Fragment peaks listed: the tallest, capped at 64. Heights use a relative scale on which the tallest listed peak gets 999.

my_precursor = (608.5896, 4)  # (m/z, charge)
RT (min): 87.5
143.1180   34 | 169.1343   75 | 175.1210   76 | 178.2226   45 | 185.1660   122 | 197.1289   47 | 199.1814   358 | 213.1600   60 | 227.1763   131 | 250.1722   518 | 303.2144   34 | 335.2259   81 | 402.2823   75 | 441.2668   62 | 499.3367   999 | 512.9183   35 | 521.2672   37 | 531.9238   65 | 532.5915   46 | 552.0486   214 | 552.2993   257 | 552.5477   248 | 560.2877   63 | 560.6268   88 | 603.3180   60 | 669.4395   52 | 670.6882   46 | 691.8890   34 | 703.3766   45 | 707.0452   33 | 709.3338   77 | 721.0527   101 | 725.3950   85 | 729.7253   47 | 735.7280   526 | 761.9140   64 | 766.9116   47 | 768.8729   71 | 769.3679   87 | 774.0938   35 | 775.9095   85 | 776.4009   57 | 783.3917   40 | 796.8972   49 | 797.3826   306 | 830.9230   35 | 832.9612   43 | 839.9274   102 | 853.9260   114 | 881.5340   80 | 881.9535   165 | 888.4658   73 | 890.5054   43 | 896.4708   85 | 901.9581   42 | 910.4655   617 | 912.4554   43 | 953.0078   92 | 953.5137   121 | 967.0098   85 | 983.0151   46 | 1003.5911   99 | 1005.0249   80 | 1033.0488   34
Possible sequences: {"LLPVGQTVFITIETPDGIPVKR, carrying a calcium ion in place of two protons (+37.947 Da) at an undetermined site": "weak, 40%", "another sequence or form": "weak, 60%"}
Fragment assignments: 169.1343 int(PV-28), 175.1210 y1, 197.1289 int(PV), 199.1814 a2, 227.1763 b2, 250.1722 y4^2, 303.2144 y2, 335.2259 y6^2, 402.2823 y3, 441.2668 y8^2, 499.3367 y4, 552.0486 y20^4, 552.2993 y20^4 isotope, 552.5477 y20^4 2nd isotope, 669.4395 y6, 703.3766 y19^3, 735.7280 y20^3, 881.5340 y8, 1005.0249 y18^2

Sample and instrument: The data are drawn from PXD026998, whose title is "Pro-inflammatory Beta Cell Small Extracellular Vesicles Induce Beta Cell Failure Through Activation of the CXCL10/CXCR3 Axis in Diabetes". The sample under study is from Mus musculus. Recorded for this sample: strain: MIN6; material: small extracellular vesicles from beta cells. Digestion was done with trypsin. Instrument: Orbitrap Fusion Lumos; fragmentation: HCD.